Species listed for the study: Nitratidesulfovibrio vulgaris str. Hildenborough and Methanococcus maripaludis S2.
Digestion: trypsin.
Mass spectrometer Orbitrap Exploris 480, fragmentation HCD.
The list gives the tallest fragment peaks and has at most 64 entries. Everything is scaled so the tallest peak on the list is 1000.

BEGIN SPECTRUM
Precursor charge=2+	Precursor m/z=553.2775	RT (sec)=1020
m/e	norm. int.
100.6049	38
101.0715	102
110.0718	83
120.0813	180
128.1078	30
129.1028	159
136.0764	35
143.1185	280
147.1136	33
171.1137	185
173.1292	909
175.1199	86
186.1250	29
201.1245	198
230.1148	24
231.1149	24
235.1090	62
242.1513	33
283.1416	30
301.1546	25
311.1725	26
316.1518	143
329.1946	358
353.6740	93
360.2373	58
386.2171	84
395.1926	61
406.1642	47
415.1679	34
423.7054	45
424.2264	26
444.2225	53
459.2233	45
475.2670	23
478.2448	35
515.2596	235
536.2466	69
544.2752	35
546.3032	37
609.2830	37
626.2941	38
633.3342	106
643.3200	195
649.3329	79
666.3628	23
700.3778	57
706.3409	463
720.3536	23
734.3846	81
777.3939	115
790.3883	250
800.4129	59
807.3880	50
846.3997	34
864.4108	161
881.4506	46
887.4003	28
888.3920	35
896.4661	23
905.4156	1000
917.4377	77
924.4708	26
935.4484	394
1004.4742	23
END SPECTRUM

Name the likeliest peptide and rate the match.
* TVDFQADGPR | 90%

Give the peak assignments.
905.42 y8, 173.13 a2, 329.19 y3, 790.39 y7, 515.26 y5, 201.12 b2, 643.32 y6, 120.08 imm F, 316.15 b3, 101.07 imm Q, 175.12 y1, 444.22 y4, 626.29 y6-NH3, 888.39 y8-NH3, 887.40 y8-H2O
Apparently also in the isolation window: AVAGTPMATMR/2 at m/z 553.28, with 171.11 b2, 242.15 b3, 478.24 y4, 706.34 y6, 807.39 y7, 864.41 y8, 935.45 y9